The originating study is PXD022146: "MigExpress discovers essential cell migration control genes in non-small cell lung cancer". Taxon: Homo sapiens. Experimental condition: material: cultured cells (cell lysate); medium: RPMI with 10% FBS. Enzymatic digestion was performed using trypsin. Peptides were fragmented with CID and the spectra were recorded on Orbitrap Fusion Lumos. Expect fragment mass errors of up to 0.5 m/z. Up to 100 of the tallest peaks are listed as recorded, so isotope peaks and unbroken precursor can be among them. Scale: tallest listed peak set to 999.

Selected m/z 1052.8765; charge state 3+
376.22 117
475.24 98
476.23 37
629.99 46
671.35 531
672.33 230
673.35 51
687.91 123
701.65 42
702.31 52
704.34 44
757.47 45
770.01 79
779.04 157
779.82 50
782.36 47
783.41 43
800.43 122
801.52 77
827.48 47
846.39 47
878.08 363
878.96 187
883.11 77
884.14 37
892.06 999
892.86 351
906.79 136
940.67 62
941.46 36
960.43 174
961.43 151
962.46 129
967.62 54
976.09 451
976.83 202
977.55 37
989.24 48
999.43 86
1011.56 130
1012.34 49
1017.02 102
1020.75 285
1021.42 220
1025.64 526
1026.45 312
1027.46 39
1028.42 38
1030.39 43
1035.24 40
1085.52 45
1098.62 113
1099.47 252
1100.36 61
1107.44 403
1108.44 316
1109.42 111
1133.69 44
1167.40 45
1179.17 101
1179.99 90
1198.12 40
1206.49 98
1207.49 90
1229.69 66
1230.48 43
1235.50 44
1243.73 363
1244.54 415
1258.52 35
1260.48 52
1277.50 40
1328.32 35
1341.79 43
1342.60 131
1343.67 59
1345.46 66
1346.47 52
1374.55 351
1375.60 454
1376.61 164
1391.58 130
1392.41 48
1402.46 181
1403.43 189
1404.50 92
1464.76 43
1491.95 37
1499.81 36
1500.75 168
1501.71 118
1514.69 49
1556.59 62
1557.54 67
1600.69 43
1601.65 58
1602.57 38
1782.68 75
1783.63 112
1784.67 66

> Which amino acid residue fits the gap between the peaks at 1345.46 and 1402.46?
It works out to 57.00, which fits glycine (G) (residue mass 57.02).

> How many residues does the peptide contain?
27 residues in total.

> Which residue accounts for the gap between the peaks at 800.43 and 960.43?
The observed gap, 160.00, agrees with the residue mass of cysteine (C) with carbamidomethylation, 160.03.

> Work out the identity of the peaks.
ion	m/z
y1	376.22
y2	475.24
y4	671.35
y5	800.43
y6	960.43
y7	1107.44
y8	1206.49
y9	1277.50
y10	1374.55
y10(2+)	687.91
y12	1600.69
y14(2+)	878.08
y15(2+)	906.79
y25(2+)	1342.60
b11	1258.52
b12	1345.46
b13	1402.46
b13(2+)	701.65
b15	1556.59
b15(2+)	779.04
b16(2+)	827.48
b17	1782.68
b17(2+)	892.06
b19(2+)	976.09
b20(2+)	1025.64
b21(2+)	1099.47
b22(2+)	1179.17
b23(2+)	1243.73
b26(2+)	1391.58
y5-H2O	782.36
a9	999.43
y17-NH3(2+) or y17-H2O(2+)	1021.42
y2+i	476.23
y4+i	672.33
y5+i	801.52
y7+i	1108.44
y8+i	1207.49
b12+i	1346.47
b13+i	1403.43
b15+i	1557.54

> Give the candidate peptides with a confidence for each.
[TMT6plex]-SRPNASGGAAC[Carbamidomethyl]SGPGPEPAVFC[Carbamidomethyl]EPVVK[TMT6plex]
Posterior probability: 0.99
Alternatives: none found

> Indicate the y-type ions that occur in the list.
y1, y2, y4, y5, y6, y7, y8, y9, y10, y12, y14, y15 and y25.

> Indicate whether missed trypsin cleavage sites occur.
None present.